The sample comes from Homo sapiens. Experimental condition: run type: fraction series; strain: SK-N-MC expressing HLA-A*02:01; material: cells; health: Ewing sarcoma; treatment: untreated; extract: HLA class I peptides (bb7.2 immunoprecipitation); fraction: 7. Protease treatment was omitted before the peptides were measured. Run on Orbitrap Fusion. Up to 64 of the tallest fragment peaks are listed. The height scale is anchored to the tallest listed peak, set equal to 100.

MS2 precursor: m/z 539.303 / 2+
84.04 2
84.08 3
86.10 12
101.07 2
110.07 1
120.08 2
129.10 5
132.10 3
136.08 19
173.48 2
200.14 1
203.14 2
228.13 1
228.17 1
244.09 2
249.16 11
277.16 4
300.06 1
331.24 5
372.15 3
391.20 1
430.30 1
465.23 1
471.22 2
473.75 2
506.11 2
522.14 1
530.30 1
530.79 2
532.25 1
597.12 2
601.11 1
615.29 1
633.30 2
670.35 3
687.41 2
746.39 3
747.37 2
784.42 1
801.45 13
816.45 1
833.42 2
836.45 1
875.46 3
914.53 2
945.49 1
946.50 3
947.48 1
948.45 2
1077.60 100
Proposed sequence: YLNEQVKAI
Certainty: 0.99
Share of listed intensity explained: 83%
Bonds covered: 7 of 8
From protein: Ferritin heavy chain (FTH1, P02794)
Residues: 138-146
Order taken from the database: E4-Q5
Ions assigned: imm(E-H2O) 84.04, imm(K-NH3) 84.08, imm(L/I) 86.10, imm(Q) 101.07, y1 132.10, imm(Y) 136.08, y2 203.14, a2 249.16, b2 277.16, y3 331.24, int(NEQ) 372.15, b3 391.20, y4 430.30, int(NEQV) 471.22, b8++ 473.75, prec-H2O++ 530.30, prec-NH3++ 530.79, y6 687.41, b6 747.37, y7-NH3 784.42, y7 801.45, b7 875.46, y8 914.53, b8 946.50, prec 1077.60